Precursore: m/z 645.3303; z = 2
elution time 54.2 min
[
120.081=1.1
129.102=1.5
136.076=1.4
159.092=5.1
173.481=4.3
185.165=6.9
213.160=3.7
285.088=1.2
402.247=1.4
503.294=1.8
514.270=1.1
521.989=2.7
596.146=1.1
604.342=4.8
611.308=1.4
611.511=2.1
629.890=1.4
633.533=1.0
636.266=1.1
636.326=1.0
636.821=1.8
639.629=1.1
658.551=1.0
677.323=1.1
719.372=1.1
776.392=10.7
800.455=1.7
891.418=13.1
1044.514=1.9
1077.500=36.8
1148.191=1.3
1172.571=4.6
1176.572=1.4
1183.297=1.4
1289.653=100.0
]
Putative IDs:
1) IVWDGDTTRQV, firm, 99%
PTMs: none
Molecular formula: C56H88N16O19
Monoisotopic mass: 1288.6412 Da
Explained intensity: 88%
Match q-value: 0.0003
Organism: Homo sapiens
Residues whose order the peaks leave open: none
Explained peaks:
* 1289.653 = parent
* 1077.500 = y9
* 891.418 = y8
* 776.392 = y7
* 185.165 = a2
* 159.092 = Imm-W
* 604.342 = y5
* 1172.571 = b10
* 213.160 = b2
* 1044.514 = b9
* 636.821 = parent-17^2
* 503.294 = y4
* 402.247 = y3
* 1176.572 = y10
* 719.372 = y6
* 514.270 = b4
* 636.326 = parent-18^2

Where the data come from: Sample organism: Homo sapiens. Sample details: run type: fraction series; strain: SK-N-MC expressing HLA-A*02:01; material: cells; health: Ewing sarcoma; treatment: untreated; extract: HLA class I peptides (bb7.2 immunoprecipitation); fraction: 7. No protease step here; the peptides were measured undigested. Instrument used: Orbitrap Fusion.